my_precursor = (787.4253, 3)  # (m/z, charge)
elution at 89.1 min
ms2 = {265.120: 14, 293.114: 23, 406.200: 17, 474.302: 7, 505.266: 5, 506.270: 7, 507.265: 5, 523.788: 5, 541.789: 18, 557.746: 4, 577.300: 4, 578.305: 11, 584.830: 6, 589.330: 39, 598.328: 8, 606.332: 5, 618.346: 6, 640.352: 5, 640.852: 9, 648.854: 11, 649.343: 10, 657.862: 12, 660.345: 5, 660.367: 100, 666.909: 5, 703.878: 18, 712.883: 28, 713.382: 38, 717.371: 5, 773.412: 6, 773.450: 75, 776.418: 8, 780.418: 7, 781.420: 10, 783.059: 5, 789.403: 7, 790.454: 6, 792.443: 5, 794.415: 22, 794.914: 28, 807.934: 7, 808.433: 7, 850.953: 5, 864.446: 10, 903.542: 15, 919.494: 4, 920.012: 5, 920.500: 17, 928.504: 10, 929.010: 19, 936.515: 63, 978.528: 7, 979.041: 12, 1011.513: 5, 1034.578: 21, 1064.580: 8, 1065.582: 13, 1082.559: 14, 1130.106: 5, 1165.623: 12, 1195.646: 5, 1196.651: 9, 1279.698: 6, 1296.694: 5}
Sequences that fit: {"YEIVLQHQALTQYLADVLSR": "99%"}
Mods: none; Calculated monoisotopic mass: 2359.2536 Da; Backbone bonds with an ion: 14 of 19; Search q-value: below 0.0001; Precursor neutral mass: 2359.254 Da; Order not fixed by the main ion series: Y1-E2, H7-Q8, V17-R20
Annotation:
m/z 265.120: a2
m/z 293.114: b2
m/z 406.200: b3
m/z 474.302: y4
m/z 505.266: b4
m/z 506.270: b8(2+)
m/z 507.265: LQHQ internal
m/z 523.788: y9-18(2+)
m/z 541.789: b9(2+)
m/z 589.330: y5
m/z 598.328: b10(2+)
m/z 618.346: b5
m/z 648.854: b11(2+)
m/z 660.367: y6
m/z 703.878: b12-18(2+)
m/z 712.883: b12(2+)
m/z 713.382: b12(2+) iso1
m/z 773.450: y7
m/z 781.420: parent-18(3+)
m/z 794.415: b13(2+)
m/z 794.914: b13(2+) iso1
m/z 807.934: y14(2+)
m/z 808.433: y14(2+) iso1
m/z 850.953: b14(2+)
m/z 919.494: y8-17
m/z 928.504: y16(2+)
m/z 929.010: y16(2+) iso1
m/z 936.515: y8
m/z 1011.513: b8
m/z 1034.578: y18(2+)
m/z 1064.580: y9
m/z 1082.559: b9
m/z 1165.623: y10
m/z 1195.646: b10
m/z 1296.694: b11

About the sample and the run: The sample analysed here came from Adineta vaga. Sample details: material: whole animal soluble protein extract. The sample was digested using trypsin. Spectra were acquired on timsTOF Pro.